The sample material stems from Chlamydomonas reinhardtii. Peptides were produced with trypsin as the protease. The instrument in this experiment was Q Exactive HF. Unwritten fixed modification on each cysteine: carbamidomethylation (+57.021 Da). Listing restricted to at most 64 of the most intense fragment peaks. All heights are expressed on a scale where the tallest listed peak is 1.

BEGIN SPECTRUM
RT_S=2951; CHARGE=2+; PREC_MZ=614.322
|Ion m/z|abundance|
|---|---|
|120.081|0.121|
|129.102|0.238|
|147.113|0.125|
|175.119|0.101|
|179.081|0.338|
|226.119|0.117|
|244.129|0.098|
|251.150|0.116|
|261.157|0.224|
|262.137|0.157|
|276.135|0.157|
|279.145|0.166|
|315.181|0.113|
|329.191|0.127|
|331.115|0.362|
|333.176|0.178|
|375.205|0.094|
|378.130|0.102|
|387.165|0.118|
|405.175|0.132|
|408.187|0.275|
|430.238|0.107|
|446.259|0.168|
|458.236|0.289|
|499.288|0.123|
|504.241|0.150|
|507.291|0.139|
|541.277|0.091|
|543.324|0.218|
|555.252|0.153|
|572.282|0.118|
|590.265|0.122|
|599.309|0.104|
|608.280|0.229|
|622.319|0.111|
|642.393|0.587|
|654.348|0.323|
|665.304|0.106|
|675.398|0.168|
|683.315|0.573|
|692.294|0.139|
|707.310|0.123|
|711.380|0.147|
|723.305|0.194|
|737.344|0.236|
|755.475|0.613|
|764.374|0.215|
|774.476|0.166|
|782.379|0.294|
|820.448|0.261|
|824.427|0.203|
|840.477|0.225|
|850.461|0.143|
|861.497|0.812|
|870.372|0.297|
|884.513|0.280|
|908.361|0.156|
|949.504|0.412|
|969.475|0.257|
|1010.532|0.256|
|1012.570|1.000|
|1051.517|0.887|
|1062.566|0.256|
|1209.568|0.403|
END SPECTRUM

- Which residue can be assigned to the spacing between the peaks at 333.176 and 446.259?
  Here the gap is 113.083, a match for leucine or isoleucine (L/I) with its residue mass of 113.084.

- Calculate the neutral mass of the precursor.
  1226.629 Da, found by subtracting 1.00728 from the m/z and multiplying the difference by 2.

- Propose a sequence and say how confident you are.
  #1 [Formyl]-HIEFQVLADK - fairly confident, 90%

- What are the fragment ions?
  120.081 immonium F, 129.102 y(1)-H2O+, 147.113 y(1)+, 244.129 y(2)-H2O+, 251.150 a(2)+, 262.137 y(2)+, 279.145 b(2)+, 333.176 y(3)+, 375.205 FQV internal, 387.165 EFQ-H2O internal, 405.175 EFQ internal, 408.187 b(3)+, 446.259 y(4)+, 504.241 EFQV internal, 541.277 b(9)++, 555.252 b(4)+, 665.304 b(5)-H2O+, 683.315 b(5)+, 764.374 b(6)-H2O+, 782.379 b(6)+, 820.448 y(7)+, 949.504 y(8)+, 1062.566 y(9)+

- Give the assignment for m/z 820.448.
  The peak at m/z 820.448 is the ion y(7)+, which here means the last 7 residues (FQVLADK), charge 1+.

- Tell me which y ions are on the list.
  y1, y2, y3, y4, y7, y8 and y9.

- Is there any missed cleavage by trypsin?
  No missed cleavages.

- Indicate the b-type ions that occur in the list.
  b2, b3, b4, b5, b6 and b9.